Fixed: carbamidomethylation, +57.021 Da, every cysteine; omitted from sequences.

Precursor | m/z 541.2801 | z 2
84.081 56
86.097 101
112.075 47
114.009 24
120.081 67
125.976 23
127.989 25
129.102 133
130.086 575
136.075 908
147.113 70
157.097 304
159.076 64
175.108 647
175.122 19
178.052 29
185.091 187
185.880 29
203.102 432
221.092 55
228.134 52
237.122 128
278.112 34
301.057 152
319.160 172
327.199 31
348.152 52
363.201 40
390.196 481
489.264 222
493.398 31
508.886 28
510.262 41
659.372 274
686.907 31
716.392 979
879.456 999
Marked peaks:
y1 +K 147.113
y3 +GD 319.160
y4 +A 390.196
y5 +V 489.264
y7 +GL 659.372
y8 +G 716.392
y9 +Y 879.456
b2 +TT 203.102
y1-H2O 129.102
y1-NH3 130.086
b2-H2O 185.091
b3-H2O 348.152
a2 175.108
internal YG 221.092
internal GGL 228.134
internal YGG 278.112
internal GGLV 327.199
Imm-K-NH3 84.081
Imm-L/I 86.097
Imm-Y 136.075
Putative peptide: TTYGGLVAGDK
Confidence: 99%
Chemical formula: C47H76N12O17
Precursor mass error: +0.5 ppm
Matched intensity: 86%
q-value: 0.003
Precursor neutral mass: 1080.546 Da

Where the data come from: Organism(s): Flavobacterium johnsoniae. Sample conditions: strain: CJ1827 (streptomycin-resistant derivative of ATCC 17061); material: cell lysate; medium: Casitone Yeast Extract (CYE); extract: anti-GFP co-immunoprecipitation after DSSO cross-linking. Proteolysis: trypsin. Instrument | Q Exactive Plus. Multiply charged fragments may be listed at their singly charged m/z, since the data were charge-deconvoluted.